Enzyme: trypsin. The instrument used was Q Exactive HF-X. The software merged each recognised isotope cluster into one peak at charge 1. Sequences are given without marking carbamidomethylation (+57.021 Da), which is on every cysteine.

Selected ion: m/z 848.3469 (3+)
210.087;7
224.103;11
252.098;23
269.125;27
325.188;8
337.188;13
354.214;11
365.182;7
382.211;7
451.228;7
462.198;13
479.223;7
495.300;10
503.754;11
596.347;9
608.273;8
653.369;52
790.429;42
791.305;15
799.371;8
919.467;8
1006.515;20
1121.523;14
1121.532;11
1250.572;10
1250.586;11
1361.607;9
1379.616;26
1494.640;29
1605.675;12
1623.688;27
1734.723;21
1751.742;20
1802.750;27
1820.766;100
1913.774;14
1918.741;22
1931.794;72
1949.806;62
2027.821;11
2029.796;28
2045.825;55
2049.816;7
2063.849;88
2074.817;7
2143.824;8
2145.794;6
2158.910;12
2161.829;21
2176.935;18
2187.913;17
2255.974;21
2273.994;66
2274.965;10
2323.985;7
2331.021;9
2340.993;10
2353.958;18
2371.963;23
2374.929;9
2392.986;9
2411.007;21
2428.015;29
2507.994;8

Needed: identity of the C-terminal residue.
R (arginine).

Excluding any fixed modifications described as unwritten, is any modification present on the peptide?
Yes. To be listed: phosphorylation on S7 and a heavy SILAC label on R22.

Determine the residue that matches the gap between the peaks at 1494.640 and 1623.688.
Here the gap is 129.048, a match for glutamate (E) with its residue mass of 129.043.

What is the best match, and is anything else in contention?
NGPLNES(+79.97)QEDEEDSEHGTSLNR(+6.02) (0.99)

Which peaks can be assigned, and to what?
1820.77 [y16-H3PO4] | 2063.85 [y18-H3PO4] | 2273.99 [y20-H3PO4] | 1949.81 [y17-H3PO4] | 653.37 [y6] | 790.43 [y7] | 1494.64 [y13] | 1623.69 [y14] | 269.13 [b3] | 1379.62 [y12] | 2371.96 [y20] | 252.10 [b3-NH3] | 1918.74 [y16] | 1734.72 [y15-NH3] | 2161.83 [y18] | 1751.74 [y15] | 2353.96 [y20-H2O] | 2176.94 [y19-H3PO4] | 1605.68 [y14-H2O] | 1121.53 [y10] | 503.75 [y9²⁺] | 354.21 [a4] | 495.30 [y4] | 1250.57 [y11] | 1361.61 [y12-H2O] | 596.35 [y5] | 2331.02 [y21-H3PO4] | 608.27 [b6-NH3] | 325.19 [int(PLN)] | 919.47 [y8] | 2143.82 [y18-H2O] | 479.22 [b5-NH3] | 365.18 [b4-NH3] | 382.21 [b4]

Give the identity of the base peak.
What appears at m/z 1820.766 is y16-H3PO4, namely the last 16 residues (SQEDEEDSEHGTSLNR), charge 1+ after loss of phosphoric acid.